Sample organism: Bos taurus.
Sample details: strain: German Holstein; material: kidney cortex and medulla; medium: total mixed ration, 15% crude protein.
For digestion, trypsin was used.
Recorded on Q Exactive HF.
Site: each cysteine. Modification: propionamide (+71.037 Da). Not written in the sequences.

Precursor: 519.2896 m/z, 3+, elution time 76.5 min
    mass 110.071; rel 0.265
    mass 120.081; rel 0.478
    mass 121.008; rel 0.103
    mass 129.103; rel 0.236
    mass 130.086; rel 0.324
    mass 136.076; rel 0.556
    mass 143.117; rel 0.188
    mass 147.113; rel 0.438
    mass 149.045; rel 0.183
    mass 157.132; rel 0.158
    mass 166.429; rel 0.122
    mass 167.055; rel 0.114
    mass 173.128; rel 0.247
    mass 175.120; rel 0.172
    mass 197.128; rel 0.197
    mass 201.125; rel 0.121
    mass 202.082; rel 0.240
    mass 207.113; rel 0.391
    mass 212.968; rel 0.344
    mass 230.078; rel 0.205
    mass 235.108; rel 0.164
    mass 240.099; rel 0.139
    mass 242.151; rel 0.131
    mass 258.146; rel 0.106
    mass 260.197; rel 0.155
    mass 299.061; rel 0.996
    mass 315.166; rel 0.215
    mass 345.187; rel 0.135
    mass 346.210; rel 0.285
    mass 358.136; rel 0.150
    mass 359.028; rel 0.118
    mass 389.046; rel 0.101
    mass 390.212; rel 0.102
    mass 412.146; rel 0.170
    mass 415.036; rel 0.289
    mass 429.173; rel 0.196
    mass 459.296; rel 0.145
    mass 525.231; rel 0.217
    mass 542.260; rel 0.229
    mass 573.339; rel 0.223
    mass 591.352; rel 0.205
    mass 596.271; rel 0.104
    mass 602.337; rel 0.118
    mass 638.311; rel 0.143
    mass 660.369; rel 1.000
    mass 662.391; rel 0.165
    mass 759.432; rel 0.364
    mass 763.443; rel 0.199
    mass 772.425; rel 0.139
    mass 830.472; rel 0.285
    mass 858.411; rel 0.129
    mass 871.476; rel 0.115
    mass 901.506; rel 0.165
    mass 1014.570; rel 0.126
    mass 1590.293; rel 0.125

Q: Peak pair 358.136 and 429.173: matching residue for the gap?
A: The residue mass of alanine (A) is 71.037, which matches the gap of 71.037.

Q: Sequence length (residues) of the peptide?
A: 16 residues in total.

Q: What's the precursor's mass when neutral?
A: Using (m/z − 1.00728) × 3, the mass is 1554.847 Da.

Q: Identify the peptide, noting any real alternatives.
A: NDGAAILAAVSNIAQK, probability 0.90

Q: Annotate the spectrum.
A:
* 660.369 = y6
* 147.113 = y1
* 759.432 = y7
* 130.086 = y1-17
* 346.210 = y3
* 830.472 = y8
* 202.082 = a2
* 129.103 = y1-18
* 542.260 = b6
* 573.339 = y5
* 525.231 = b6-17
* 315.166 = SNI internal
* 591.352 = y12-17^2
* 230.078 = b2
* 429.173 = b5
* 412.146 = b5-17
* 901.506 = y9
* 358.136 = b4
* 459.296 = y4
* 638.311 = b7-17
* 242.151 = AAV internal
* 258.146 = y2-17

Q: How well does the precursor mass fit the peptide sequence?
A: Error +6.7 ppm vs. calculated m/z 519.2861.

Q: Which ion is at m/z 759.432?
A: mz=759.432; ion=y7; description=the last 7 residues (VSNIAQK), charge 1+

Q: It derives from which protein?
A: NADH-ubiquinone oxidoreductase 75 kDa subunit, mitochondrial (NDUFS1, P15690), residues 484 to 499.